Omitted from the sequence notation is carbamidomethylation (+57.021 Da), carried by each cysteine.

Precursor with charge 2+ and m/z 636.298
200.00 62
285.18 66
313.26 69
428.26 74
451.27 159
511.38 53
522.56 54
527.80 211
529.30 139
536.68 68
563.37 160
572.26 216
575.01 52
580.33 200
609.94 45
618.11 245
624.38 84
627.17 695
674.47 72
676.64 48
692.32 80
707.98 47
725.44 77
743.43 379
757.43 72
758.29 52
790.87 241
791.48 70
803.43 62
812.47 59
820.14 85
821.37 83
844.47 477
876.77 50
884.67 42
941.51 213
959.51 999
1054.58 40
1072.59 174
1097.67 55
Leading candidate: GAALDTYEFER (very strong)
Explained intensity: 76%; Bond coverage: 8 of 10; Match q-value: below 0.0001; From protein: D-lactate dehydrogenase (NWMN_2459, A0A0H3KAJ0); Organism: Staphylococcus aureus; Precursor neutral mass: 1270.581 Da; Order not fixed by the main ion series: G1-A2, F9-E10
Marked peaks: y3 451.27 | y4 580.33 | y5 743.43 | y6 844.47 | y7 959.51 | y8 1072.59 | y9 2+ 572.26 | b4 313.26 | b5 428.26 | b6 529.30 | b7 692.32 | b10 1097.67 | y5-H2O 725.44 | y7-H2O 941.51 | y8-H2O 1054.58 | y8-H2O 2+ 527.80 | b6-H2O 511.38 | b7-H2O 674.47 | b8-H2O 803.43 | a4 285.18 | y4-NH3 or y9-H2O 2+ 563.37 | p-H2O 2+ 627.17

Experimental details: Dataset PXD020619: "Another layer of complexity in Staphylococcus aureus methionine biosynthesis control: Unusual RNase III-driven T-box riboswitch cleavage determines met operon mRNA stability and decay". The sample was prepared from Staphylococcus aureus subsp. aureus str. Newman. Protease: trypsin. Dissociation method: CID. Expect fragment mass errors of up to 0.5 m/z.